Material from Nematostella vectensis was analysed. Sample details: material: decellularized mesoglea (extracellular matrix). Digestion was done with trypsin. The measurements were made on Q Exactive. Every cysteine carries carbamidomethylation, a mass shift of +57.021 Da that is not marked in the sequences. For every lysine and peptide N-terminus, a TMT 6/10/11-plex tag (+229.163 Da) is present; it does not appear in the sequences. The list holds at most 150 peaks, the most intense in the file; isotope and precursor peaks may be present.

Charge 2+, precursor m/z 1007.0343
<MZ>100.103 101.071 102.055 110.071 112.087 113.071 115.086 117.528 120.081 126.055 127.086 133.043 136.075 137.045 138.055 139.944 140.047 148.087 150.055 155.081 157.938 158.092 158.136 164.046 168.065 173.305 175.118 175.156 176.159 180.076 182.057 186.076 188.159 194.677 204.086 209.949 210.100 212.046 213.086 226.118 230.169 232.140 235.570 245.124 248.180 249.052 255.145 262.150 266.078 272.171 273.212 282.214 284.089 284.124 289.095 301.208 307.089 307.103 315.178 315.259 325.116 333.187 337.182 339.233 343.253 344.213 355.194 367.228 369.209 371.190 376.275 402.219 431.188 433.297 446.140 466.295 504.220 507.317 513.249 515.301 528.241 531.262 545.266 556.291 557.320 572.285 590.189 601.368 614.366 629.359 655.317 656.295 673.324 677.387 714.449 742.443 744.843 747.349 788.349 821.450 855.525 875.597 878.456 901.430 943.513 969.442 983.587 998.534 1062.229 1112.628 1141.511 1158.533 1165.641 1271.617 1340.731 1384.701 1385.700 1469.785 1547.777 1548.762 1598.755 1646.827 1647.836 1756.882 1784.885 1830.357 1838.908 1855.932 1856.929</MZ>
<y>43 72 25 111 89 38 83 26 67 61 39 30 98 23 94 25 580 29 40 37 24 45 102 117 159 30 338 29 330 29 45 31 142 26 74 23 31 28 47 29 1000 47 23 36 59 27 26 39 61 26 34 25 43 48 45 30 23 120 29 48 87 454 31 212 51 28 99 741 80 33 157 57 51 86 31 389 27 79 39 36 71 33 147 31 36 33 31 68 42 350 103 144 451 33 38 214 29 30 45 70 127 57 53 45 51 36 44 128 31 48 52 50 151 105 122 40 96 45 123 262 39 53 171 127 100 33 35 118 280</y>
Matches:
* HVYILQELDQPDASR [confident]
Mods: only the fixed ones
Molecular formula: C86[13C]4H142N23[15N]O28
Calculated monoisotopic mass: 2012.0530 Da
Precursor mass error: +0.5 ppm
Cleavages seen: 13 of 14
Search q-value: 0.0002
Protein's organism: Nematostella vectensis
Precursor neutral mass: 2012.054 Da
Identified fragments:
101.071: Imm-Q
102.055: Imm-E
110.071: Imm-H
112.087: Imm-R-NH3
136.075: Imm-Y
158.092: y1-NH3
175.118: y1
213.086: PD internal
226.118: QP internal
230.169: tag ion
245.124: y2-NH3
262.150: y2
284.124: PDA internal
315.178: y3-H2O
333.187: y3
339.233: a1
367.228: b1
371.190: LQE internal
431.188: y4-NH3
466.295: b2
528.241: y5-NH3
545.266: y5
601.368: a3
629.359: b3
655.317: y6-H2O
656.295: y6-NH3
673.324: y6
714.449: a4
742.443: b4
788.349: y7
855.525: b5
901.430: y8
983.587: b6
1112.628: b7
1141.511: y10-NH3
1158.533: y10
1271.617: y11
1340.731: b9
1384.701: y12
1547.777: y13
1646.827: y14